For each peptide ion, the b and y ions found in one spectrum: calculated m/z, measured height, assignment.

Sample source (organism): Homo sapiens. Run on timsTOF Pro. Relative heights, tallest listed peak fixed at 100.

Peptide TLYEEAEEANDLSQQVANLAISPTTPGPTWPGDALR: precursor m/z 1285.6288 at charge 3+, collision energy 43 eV
583.80	85	y11^2
628.34	100	y6
634.33	78	y12^2
636.29	31	b5
707.32	35	b6
733.38	67	y14^2
814.42	58	y7
965.41	56	b8
1012.52	8	y9
1067.57	79	y21^2
1131.60	45	y22^2
1195.63	33	y23^2
1239.14	57	y24^2
1267.64	25	y12
1465.74	38	y14

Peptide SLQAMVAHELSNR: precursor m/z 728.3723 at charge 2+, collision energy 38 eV
289.16	44	y2
376.19	62	y3
400.22	49	b4
531.26	64	b5
618.32	56	y5
755.38	44	y6
826.42	86	y7
838.42	24	b8
925.48	56	y8
967.47	100	b9
1056.53	24	y9
1127.56	62	y10
1368.71	7	y12

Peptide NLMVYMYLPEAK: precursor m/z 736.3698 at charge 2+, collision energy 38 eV
359.17	41	b3
444.25	100	y4
458.24	27	b4
557.33	27	y5
621.31	66	b5
720.39	32	y6
752.35	31	b6
851.43	30	y7
1014.50	32	y8
1113.56	60	y9
1244.61	41	y10

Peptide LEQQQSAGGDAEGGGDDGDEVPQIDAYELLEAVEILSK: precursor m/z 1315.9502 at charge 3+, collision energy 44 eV
234.14	27	y2
347.23	20	y3
460.31	19	y4
499.25	22	b4
589.36	60	y5
627.31	13	b5
688.42	22	y6
714.34	25	b6
759.46	12	y7
785.38	33	b7
842.40	26	b8
853.47	15	y15^2
888.50	30	y8
899.42	7	b9
966.02	100	y17^2
1001.59	5	y9
1014.45	29	b10
1015.56	18	y18^2
1085.49	8	b11
1114.67	15	y10
1137.59	18	y20^2
1214.53	39	b12
1223.62	25	y22^2
1243.71	14	y11
1271.55	9	b13
1338.15	16	y25^2
1366.66	2	y26^2
1406.78	20	y12
1581.24	12	y31^2
1592.84	11	y14
1660.27	18	y33^2

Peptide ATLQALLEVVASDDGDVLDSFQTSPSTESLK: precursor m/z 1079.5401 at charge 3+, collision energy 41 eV
476.27	60	y4
485.27	60	b5
598.36	30	b6
656.33	89	y12^2
664.35	77	y6
711.44	53	b7
713.84	39	y13^2
761.40	100	y7
840.48	89	b8
848.44	82	y8
877.43	83	y16^2
939.55	80	b9
949.48	80	y9
1038.62	100	b10
1064.48	57	y20^2
1077.54	28	y10
1100.00	47	y21^2
1109.66	62	b11
1149.53	74	y22^2
1199.07	79	y23^2
1311.64	41	y12

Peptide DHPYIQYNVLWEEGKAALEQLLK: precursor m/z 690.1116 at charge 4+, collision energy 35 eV
350.15	38	b3
377.68	50	b6^2
513.21	27	b4
516.23	37	b8^2
535.83	46	y10^2
600.35	55	y11^2
626.29	40	b5
630.38	25	y5
664.87	32	y12^2
743.47	33	y6
754.35	48	b6
757.91	100	y13^2
814.46	42	y14^2
863.99	30	y15^2
885.54	65	y8
917.42	14	b7
921.01	63	y16^2
1002.54	31	y17^2
1013.64	33	y9
1031.46	66	b8
1070.66	38	y10
1130.53	33	b9
1199.70	33	y11
1243.61	5	b10

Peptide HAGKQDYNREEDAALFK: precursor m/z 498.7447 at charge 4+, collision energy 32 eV
209.10	21	b2
294.18	76	y2
394.22	86	b4
549.34	42	y5
637.31	60	b6
722.32	74	b12^2
757.83	100	b13^2

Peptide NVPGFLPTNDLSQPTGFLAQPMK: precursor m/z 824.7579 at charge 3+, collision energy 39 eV
311.17	10	b3
375.21	19	y3
417.73	45	y7^2
496.77	55	y9^2
503.26	50	y4
515.26	22	b5
545.29	100	y10^2
574.30	52	y5
628.35	86	b6
687.39	37	y6
709.38	26	y13^2
725.40	12	b7
834.45	34	y7
891.48	23	y8
922.96	41	y17^2
979.51	20	y18^2
992.52	32	y9
1089.58	47	y10
1130.08	20	y21^2
1255.63	10	b12
1304.67	35	y12